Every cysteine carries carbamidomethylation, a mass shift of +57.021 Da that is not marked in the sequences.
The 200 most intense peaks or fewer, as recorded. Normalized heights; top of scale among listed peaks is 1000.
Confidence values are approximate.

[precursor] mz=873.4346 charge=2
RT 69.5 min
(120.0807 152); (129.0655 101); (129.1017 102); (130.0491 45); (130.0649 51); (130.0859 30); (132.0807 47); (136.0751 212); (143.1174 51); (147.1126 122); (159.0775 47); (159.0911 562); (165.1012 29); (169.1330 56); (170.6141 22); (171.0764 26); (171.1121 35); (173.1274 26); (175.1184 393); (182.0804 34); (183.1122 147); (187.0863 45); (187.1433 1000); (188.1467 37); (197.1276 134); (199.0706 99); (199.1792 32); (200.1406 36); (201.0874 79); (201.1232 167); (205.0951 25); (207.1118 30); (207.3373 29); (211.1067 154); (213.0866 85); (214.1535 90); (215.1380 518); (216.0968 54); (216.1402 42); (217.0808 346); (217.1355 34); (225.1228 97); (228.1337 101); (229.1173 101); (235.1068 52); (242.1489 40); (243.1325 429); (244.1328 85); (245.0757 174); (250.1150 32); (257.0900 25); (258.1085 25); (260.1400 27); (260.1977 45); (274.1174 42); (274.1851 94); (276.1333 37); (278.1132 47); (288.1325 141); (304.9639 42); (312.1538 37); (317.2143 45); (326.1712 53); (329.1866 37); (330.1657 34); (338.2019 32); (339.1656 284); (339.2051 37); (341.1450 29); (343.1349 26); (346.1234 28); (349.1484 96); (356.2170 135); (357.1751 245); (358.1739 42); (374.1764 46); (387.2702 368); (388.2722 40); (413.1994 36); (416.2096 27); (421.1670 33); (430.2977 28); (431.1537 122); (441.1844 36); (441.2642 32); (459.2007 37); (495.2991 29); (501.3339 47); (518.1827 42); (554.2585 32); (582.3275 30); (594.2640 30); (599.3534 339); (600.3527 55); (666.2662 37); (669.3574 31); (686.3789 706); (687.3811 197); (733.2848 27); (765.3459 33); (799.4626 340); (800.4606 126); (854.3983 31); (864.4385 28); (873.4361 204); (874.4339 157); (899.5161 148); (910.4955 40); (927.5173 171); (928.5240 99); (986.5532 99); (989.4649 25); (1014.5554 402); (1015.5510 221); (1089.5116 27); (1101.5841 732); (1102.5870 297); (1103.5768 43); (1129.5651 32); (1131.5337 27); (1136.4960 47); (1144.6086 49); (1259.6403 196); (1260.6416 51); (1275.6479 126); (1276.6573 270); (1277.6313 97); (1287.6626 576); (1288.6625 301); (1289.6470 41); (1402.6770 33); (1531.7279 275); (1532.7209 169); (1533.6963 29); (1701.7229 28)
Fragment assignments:
y1: 175.1184
y2: 274.1851
y3: 387.2702
y5: 599.3534
y6: 686.3789
y7: 799.4626
y8: 927.5173
y9: 1014.5554
y10: 1101.5841
y11: 1287.6626
y13: 1531.7279
b2: 215.1380
b3: 330.1657
b4: 459.2007
y5-NH3: 582.3275
y6-NH3: 669.3574
y8-NH3: 910.4955
b2-H2O: 197.1276
b3-H2O: 312.1538
a2: 187.1433
precursor-H2O²⁺: 864.4385
precursor²⁺: 873.4361
int IS-CO: 173.1274
int IS-H2O: 183.1122
int IS: 201.1232
int PD: 213.0866
int QI-CO: 214.1535
int SQ: 216.0968
int N(+0.98)E-CO: 217.0808
int LN(+0.98): 229.1173
int QI: 242.1489
int N(+0.98)E: 245.0757
int WS: 274.1174
int PDL: 326.1712
int ISPD: 413.1994
int SSQI: 416.2096
int N(+0.98)EW: 431.1537
int N(+0.98)EWS: 518.1827
Imm-W: 159.0911
a2 13C: 188.1467
b2 13C: 216.1402
y3 13C: 388.2722
y5 13C: 600.3527
y6 13C: 687.3811
y7 13C: 800.4606
y8 13C: 928.5240
y9 13C: 1015.5510
y10 13C: 1102.5870
y11 13C: 1288.6625
y13 13C: 1532.7209
Match: TLN(+0.98)EWSSQISPDLVR
Conf.: 99%
Precursor mass error: -4.9 ppm
Matched intensity: 63%
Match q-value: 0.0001
Protein: Glutamate--cysteine ligase regulatory subunit (Gclm, O09172)
Residues whose order the peaks leave open: T1-L2, P11-D12

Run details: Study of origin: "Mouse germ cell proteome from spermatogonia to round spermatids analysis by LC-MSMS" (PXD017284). Organism: Mus musculus. Sample conditions: material: male germ cells; fraction: fraction 1. The peptides come from proteins digested with trypsin. MS2 spectra: HCD, acquired on Q Exactive HF.